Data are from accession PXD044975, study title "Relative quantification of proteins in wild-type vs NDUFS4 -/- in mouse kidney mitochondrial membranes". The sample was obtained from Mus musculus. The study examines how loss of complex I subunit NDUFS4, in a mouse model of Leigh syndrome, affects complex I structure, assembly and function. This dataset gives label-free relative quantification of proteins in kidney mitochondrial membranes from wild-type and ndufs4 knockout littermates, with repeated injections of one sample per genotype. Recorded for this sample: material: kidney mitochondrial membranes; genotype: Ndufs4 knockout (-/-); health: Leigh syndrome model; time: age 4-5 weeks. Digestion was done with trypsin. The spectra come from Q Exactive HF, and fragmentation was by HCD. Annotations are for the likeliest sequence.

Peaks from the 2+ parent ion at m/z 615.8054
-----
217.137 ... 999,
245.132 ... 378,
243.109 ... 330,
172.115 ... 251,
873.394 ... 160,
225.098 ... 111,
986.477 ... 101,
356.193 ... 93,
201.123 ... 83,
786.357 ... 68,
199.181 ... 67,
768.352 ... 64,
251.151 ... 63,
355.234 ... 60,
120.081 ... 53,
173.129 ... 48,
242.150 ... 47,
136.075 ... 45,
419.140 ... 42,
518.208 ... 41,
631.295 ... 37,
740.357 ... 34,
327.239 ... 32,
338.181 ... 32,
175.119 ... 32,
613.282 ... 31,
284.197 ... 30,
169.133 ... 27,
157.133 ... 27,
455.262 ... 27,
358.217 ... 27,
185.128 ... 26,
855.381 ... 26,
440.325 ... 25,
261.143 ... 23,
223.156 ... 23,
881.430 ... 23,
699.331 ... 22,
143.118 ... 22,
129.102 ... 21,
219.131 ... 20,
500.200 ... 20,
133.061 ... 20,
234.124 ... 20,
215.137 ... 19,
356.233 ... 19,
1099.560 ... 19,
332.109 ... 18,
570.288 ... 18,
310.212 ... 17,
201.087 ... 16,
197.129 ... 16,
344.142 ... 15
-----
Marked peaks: 243.109 y2 | 356.193 y3 | 455.262 y4 | 570.288 y5 | 699.331 y6 | 786.357 y7 | 873.394 y8 | 986.477 y9 | 1099.560 y10 | 245.132 b2 | 358.217 b3 | 225.098 y2-H2O | 338.181 y3-H2O | 768.352 y7-H2O | 855.381 y8-H2O | 217.137 a2 | 173.129 int. IS-CO | 201.123 int. IS | 223.156 int. LH-CO | 251.151 int. LH | 332.109 int. SED | 344.142 int. EDV | 419.140 int. SSED
Top hit: MLISSEDVLHS, confident, 99%
Calculated monoisotopic mass: 1229.5962 Da | Precursor error: +0.0 ppm | Share of listed intensity explained: 71% | Bond coverage: 9 of 10 | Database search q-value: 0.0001 | Peptide ends: one end was not made by the enzyme